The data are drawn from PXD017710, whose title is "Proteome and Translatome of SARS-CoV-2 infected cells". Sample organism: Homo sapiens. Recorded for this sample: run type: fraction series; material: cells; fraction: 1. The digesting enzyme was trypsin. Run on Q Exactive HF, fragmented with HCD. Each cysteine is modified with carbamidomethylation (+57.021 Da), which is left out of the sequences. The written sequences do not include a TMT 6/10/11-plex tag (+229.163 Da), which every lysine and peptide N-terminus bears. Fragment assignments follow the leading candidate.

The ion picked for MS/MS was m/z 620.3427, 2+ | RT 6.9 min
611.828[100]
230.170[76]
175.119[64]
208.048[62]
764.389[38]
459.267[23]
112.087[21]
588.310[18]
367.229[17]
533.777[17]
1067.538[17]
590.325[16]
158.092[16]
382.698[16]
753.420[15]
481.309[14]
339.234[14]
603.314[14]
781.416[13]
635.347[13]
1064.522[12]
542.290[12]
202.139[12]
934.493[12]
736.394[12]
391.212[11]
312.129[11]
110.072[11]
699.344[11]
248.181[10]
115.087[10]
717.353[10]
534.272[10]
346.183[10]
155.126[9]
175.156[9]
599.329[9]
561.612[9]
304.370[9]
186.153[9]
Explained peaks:
mz,ion
175.119,y1
346.183,y3
459.267,y4
588.310,y5
717.353,y6
367.229,b1
781.416,b4
391.212,b4++
158.092,y1-NH3
699.344,y6-H2O
635.347,b3-NH3
764.389,b4-NH3
382.698,b4-NH3++
934.493,b6-NH3
339.234,a1
753.420,a4
611.828,precursor-NH3++
110.072,Imm-H
112.087,Imm-R-NH3
230.170,intact tag
Shortlist:
1) HREEIGNR (prob. 99%)
Modifications: only the fixed ones
Mass error: +2.1 ppm
Bonds covered: 6 of 7
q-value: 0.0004
Taxon: Homo sapiens